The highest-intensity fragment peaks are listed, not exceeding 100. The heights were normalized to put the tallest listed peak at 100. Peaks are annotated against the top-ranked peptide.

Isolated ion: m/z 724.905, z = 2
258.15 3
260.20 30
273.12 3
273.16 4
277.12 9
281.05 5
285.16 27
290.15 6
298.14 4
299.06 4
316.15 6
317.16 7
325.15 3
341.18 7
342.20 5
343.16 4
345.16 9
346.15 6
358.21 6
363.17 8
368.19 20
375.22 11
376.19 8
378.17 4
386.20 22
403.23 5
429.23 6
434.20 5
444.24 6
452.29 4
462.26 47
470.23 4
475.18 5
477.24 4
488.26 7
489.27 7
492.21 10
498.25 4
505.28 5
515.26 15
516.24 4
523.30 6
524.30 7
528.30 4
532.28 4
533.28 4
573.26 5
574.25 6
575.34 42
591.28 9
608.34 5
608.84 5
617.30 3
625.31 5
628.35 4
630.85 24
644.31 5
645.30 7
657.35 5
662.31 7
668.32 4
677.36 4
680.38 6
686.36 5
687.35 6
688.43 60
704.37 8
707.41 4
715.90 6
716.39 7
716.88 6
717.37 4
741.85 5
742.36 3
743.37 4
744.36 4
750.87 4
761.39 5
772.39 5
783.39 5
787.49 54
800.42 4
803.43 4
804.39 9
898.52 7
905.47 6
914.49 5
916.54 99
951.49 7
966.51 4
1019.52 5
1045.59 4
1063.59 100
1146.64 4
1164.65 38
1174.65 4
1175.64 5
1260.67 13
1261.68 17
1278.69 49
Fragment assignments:
| m/z | ion |
|---|---|
| 260.20 | y2 +LK |
| 375.22 | y3 +D |
| 462.26 | y4 +S |
| 575.34 | y5 +I |
| 688.43 | y6 +I |
| 787.49 | y7 +V |
| 916.54 | y8 +E |
| 1164.65 | y10 +TF |
| 1278.69 | y11 +N |
| 285.16 | b3 +AVN |
| 386.20 | b4 +T |
| 662.31 | b6 +FE |
| 761.39 | b7 +V |
| 898.52 | y8-H2O |
| 1045.59 | y9-H2O |
| 523.30 | y9-H2O 2+ |
| 1146.64 | y10-H2O |
| 1260.67 | y11-H2O |
| 630.85 | y11-H2O 2+ |
| 680.38 | y12-H2O 2+ |
| 368.19 | b4-H2O |
| 515.26 | b5-H2O |
| 516.24 | b5-NH3 |
| 743.37 | b7-H2O |
| 744.36 | b7-NH3 |
| 358.21 | a4 |
| 715.90 | precursor-H2O 2+ |
| 716.39 | precursor-NH3 2+ |
| 277.12 | internal FE |
| 298.14 | internal ISD-H2O |
| 316.15 | internal ISD |
| 345.16 | internal NTF-H2O |
| 363.17 | internal NTF |
| 376.19 | internal FEV |
| 429.23 | internal IISD |
| 477.24 | internal TFEV |
| 489.27 | internal FEVI |
| 492.21 | internal NTFE |
| 1261.68 | y11-H2O isotope |
Call: AVNTFEVIISDLK [99%]
Modified residues: none
Molecular formula: C66H109N15O21
Theoretical neutral mass: 1447.7922 Da
Matched intensity: 64%
Cleavages seen: 10 of 12
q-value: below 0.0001
Order not shown by the fragments: A1-V2, L12-K13

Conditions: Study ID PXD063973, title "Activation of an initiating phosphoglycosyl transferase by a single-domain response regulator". Species of origin: Myxococcus xanthus DK 1622. Sample conditions: strain: DK1622 background; material: cells. The proteins were cleaved with trypsin. Spectra were recorded on Orbitrap Exploris 480 using HCD fragmentation.